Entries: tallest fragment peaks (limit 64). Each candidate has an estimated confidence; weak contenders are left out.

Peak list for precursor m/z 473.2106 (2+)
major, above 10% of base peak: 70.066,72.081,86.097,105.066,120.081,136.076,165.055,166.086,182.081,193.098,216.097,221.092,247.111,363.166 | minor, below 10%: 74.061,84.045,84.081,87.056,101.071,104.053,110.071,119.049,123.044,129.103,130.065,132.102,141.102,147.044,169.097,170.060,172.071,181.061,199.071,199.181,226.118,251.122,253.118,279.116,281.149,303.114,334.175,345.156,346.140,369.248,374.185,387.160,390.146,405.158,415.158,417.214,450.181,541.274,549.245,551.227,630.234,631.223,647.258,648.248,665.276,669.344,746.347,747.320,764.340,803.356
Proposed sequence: SQFMGNVY
Match confidence: secure, 99%
Calculated mass: 944.4062 Da
Mass error: +0.5 ppm
Explained intensity: 55%
Bonds covered: 5 of 7
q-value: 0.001
Protein: Protein PRRC2B (PRRC2B, Q5JSZ5)
Protein positions: 266-273
Precursor neutral mass: 944.407 Da
Order not shown by the fragments: S1-Q2, M4-G5
Peak assignments:
imm. V: 72.081
imm. Q-NH3: 84.045
imm. N: 87.056
imm. Q: 101.071
imm. M: 104.053
imm. F: 120.081
imm. Y: 136.076
int. GN: 172.071
y1: 182.081
b2-NH3: 199.071
b2: 216.097
int. FM-CO: 251.122
int. FM: 279.116
y2: 281.149
int. MGN: 303.114
b3-H2O: 345.156
b3-NH3: 346.140
b3: 363.166
int. FMGN: 450.181
b5: 551.227
b6-H2O: 647.258
b6-NH3: 648.248
b6: 665.276
b7: 764.340

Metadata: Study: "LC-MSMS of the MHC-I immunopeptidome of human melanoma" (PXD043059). Taxon: Homo sapiens. Conditions of this sample: extract: MHC class I immunoprecipitated peptides. The peptides went into the measurement without being digested by a protease. Spectra from orbitrap.